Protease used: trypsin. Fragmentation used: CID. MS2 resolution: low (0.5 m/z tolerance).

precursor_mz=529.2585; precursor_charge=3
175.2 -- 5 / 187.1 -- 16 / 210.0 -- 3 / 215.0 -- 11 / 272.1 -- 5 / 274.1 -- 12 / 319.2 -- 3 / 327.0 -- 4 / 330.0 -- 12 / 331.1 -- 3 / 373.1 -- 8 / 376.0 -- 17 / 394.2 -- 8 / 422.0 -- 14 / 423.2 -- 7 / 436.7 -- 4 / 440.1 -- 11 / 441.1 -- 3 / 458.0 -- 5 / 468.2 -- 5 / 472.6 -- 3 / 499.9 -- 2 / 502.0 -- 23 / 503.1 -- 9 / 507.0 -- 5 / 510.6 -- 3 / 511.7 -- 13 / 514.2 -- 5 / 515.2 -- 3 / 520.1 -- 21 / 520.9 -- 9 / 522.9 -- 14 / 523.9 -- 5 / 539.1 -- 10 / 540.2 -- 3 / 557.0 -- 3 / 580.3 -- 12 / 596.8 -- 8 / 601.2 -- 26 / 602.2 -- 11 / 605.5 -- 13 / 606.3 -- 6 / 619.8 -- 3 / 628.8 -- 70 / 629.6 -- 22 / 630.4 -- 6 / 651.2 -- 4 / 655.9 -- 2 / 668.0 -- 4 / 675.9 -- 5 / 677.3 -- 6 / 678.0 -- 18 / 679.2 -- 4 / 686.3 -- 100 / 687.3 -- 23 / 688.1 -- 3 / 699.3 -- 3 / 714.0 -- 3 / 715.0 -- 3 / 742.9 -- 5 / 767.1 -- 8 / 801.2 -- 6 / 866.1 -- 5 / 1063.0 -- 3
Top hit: TLDPHIEEQFGSGR (99%)
PTMs: none; Elemental formula: C68H104N20O24; Calculated monoisotopic mass: 1584.7532 Da; Error: +0.3 ppm; Matched intensity: 48%; Observed mass: 1584.754 Da; Order not shown by the fragments: Q9-F10
Annotation:
* 175.2 = y1
* 187.1 = a2
* 215.0 = b2
* 319.2 = y3
* 330.0 = b3
* 376.0 = y4
* 468.2 = b8++
* 511.7 = y9++
* 580.3 = y10++
* 596.8 = b10-H2O++
* 605.5 = b10++
* 628.8 = y11++
* 651.2 = y6
* 677.3 = b6
* 678.0 = b12++
* 686.3 = y12++
* 742.9 = y13++